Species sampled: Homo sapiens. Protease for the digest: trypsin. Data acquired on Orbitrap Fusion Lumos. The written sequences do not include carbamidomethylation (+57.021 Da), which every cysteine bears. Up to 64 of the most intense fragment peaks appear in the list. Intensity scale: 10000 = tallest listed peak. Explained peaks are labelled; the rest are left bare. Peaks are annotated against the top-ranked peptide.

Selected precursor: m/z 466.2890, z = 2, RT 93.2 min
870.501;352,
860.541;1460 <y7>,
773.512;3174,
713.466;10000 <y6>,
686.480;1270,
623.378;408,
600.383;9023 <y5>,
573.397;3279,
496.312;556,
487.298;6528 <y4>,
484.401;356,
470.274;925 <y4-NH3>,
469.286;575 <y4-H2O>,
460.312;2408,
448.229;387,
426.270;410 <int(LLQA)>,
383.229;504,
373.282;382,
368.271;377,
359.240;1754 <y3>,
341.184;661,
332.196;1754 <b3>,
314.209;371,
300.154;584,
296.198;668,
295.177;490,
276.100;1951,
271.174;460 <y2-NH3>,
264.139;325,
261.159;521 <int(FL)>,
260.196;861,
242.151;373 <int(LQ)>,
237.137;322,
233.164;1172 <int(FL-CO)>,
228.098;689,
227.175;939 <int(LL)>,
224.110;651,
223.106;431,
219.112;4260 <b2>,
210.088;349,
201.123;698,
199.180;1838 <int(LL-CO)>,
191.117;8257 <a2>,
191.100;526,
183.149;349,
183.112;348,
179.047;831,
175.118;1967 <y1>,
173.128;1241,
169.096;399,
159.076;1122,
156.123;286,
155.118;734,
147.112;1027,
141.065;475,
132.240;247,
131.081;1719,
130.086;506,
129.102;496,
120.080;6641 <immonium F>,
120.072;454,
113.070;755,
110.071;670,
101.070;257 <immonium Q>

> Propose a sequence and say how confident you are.
AFLLQALR (confidence 99%)

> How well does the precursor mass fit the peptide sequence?
Calculation gives m/z 466.2898, hence an error of -1.8 ppm.

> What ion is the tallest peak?
The m/z 713.466 peak is y6, meaning the last 6 residues (LLQALR), charge 1+.

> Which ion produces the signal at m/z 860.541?
Ion: y7. m/z: 860.541. Corresponds to the last 7 residues (FLLQALR), charge 1+.

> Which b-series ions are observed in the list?
b2 and b3.